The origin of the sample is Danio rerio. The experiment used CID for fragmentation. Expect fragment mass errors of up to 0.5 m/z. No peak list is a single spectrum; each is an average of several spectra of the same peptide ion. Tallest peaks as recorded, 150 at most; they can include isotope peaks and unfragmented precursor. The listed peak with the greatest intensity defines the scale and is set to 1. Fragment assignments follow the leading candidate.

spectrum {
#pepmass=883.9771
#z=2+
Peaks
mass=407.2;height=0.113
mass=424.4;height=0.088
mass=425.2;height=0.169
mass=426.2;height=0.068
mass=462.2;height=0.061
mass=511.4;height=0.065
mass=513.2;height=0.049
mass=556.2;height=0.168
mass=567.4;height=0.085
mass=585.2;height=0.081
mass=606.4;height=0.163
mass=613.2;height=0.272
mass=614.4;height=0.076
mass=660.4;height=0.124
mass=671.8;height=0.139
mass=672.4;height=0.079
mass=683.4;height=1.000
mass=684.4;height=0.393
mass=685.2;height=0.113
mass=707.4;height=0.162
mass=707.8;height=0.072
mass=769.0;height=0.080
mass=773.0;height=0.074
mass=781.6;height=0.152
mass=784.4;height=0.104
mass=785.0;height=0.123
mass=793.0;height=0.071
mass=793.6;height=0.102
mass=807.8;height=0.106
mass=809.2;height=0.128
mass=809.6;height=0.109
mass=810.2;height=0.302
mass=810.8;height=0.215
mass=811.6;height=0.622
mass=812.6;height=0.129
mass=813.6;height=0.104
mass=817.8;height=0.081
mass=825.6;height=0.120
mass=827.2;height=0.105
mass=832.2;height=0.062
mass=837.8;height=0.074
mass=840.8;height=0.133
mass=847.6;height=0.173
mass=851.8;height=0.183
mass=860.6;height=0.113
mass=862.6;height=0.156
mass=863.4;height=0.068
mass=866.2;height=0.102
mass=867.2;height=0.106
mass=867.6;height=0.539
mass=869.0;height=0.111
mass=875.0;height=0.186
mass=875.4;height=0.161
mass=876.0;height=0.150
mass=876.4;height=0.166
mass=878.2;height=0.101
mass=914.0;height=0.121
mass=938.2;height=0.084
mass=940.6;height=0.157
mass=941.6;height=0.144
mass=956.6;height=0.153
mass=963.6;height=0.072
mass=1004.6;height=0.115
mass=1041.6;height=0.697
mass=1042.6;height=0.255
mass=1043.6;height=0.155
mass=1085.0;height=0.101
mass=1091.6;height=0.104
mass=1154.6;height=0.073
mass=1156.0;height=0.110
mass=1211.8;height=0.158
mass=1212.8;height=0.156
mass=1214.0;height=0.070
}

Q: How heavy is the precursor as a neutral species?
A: Take the m/z, subtract 1.00728, multiply what remains by 2, and you get 1765.940 Da.

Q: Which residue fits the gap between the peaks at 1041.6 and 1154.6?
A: Peak-to-peak difference 113.0; matches leucine or isoleucine (L/I), residue mass 113.1.

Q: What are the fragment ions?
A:
* 683.4 = y6
* 811.6 = y7
* 940.6 = y8
* 1041.6 = y9
* 1154.6 = y10
* 1211.8 = y11
* 606.4 = y11^2
* 707.4 = y13^2
* 425.2 = b4
* 556.2 = b5
* 613.2 = b6
* 407.2 = b4-H2O
* 585.2 = a6
* 875.0 = precursor-H2O^2
* 426.2 = b4 13C
* 684.4 = y6 13C
* 812.6 = y7 13C
* 1042.6 = y9 13C

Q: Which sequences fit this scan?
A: Q[Gln->pyro-Glu]LEAMGLTEKPQLVAR, 99%

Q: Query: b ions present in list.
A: b4, b5 and b6.

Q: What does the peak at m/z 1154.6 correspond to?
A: m/z 1154.6 is assigned as y10, that is, the last 10 residues (LTEKPQLVAR), charge 1+.

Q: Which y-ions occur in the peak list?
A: y6, y7, y8, y9, y10, y11 and y13.

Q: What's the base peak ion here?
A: The ion observed at m/z 683.4 is y6. It represents the last 6 residues (PQLVAR), charge 1+.